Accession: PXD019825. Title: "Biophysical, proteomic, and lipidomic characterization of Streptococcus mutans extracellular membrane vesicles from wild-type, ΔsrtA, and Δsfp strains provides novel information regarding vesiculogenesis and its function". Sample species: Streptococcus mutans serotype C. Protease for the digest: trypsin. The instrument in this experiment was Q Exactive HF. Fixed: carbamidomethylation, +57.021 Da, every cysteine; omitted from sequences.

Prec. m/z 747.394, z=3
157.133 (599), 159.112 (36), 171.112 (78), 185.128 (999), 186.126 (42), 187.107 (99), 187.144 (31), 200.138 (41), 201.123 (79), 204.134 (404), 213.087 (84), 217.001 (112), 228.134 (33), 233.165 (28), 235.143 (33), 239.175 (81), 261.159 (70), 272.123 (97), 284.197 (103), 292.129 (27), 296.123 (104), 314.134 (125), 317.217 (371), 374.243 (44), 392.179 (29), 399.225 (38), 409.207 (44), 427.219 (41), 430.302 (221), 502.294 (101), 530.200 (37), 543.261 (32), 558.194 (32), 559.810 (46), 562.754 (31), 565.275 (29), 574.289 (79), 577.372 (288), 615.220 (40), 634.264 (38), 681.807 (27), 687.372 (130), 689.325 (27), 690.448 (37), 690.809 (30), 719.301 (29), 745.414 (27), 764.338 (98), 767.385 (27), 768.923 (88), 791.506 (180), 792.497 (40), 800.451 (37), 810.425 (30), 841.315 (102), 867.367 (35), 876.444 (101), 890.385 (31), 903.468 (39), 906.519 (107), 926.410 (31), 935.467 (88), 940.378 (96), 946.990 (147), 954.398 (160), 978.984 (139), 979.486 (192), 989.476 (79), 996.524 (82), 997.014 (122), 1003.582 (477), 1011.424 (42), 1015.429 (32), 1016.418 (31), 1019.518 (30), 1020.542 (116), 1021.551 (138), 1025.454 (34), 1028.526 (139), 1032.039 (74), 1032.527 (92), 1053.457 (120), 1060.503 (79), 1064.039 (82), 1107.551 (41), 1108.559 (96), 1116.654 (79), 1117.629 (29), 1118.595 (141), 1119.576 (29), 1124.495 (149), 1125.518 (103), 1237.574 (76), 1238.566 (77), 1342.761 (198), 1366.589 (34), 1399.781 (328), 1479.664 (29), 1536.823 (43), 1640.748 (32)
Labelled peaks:
ion	m/z
b2	185.13
a2	157.13
y9	1003.58
y2	204.13
y3	317.22
y13	1399.78
y5	577.37
y4	430.30
y12	1342.76
y18^2 iso1	979.49
y7	791.51
b11	1124.50
y18-64^2	946.99
y18^2	978.98
y19^2	1028.53
internal PDTIFL	687.37
internal PDT	314.13
y8	906.52
internal PDT-18	296.12
b3	284.20
y9^2	502.29
y2-17	187.11
y17^2	935.47
y14^2	768.92
internal PD	213.09
y20^2	1064.04
y19-64^2	996.52
b11-64	1060.50
y10	1116.65
internal PDTIF	574.29
internal AV	171.11
b12	1237.57
y20-64^2	1032.04
internal IF	261.16
internal IFL	374.24
y14	1536.82
internal LPDT	427.22
y17-64^2	903.47
y6	690.45
y3^2	159.11
b11^2	562.75
y19-18^2	1019.52
internal IF-28	233.17
Matches:
* IAVSGEM[Oxidation]HGPELPDTIFLLGK, probability 0.99
Mods: oxidation on M7 | Cleavages seen: 16 of 20 | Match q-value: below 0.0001 | Protein: Glutamate--tRNA ligase (gltX, Q8DVX9) | Protein's organism: Streptococcus mutans | Neutral mass: 2239.160 Da